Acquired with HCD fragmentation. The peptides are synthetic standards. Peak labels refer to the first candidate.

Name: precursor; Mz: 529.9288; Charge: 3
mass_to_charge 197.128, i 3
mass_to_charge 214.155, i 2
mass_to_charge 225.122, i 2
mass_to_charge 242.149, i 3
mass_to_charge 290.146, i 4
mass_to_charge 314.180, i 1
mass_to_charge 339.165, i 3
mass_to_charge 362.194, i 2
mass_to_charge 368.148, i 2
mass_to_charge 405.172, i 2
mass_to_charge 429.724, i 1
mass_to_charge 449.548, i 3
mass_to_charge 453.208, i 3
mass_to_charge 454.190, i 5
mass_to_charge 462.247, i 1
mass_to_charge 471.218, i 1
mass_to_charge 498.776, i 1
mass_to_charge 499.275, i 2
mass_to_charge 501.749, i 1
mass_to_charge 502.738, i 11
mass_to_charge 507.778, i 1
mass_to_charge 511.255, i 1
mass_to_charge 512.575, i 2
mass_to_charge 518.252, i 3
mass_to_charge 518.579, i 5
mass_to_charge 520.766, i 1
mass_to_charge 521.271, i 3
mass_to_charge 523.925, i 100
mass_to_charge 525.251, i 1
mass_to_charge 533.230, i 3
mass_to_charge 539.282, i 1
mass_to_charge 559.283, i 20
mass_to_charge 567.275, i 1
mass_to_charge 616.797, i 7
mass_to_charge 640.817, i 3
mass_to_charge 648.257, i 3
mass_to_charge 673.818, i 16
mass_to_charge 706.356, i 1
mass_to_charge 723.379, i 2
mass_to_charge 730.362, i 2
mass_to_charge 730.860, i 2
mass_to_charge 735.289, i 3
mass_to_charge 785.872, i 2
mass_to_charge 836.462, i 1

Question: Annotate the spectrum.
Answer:
290.146 → y2 +DR
405.172 → y3 +D
533.230 → y4 +Q
648.257 → y5 +D
735.289 → y6 +S
368.148 → y6++
502.738 → y8++ +RI
559.283 → y9++ +I
616.797 → y10++ +D
673.818 → y11++ +N
449.548 → y11+++
730.362 → y12++ +L
242.149 → b2 +QL
471.218 → b4 +ND
225.122 → b2-NH3
339.165 → b3-NH3
453.208 → b4-H2O
454.190 → b4-NH3
567.275 → b5-NH3
723.379 → b6-NH3
362.194 → b6-NH3++
836.462 → b7-NH3
462.247 → b8-NH3++
640.817 → b11-H2O++
214.155 → a2
523.925 → parent-H2O+++
730.860 → y12++ 13C

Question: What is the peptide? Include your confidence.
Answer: QLNDIRISDQDDR, probability 99%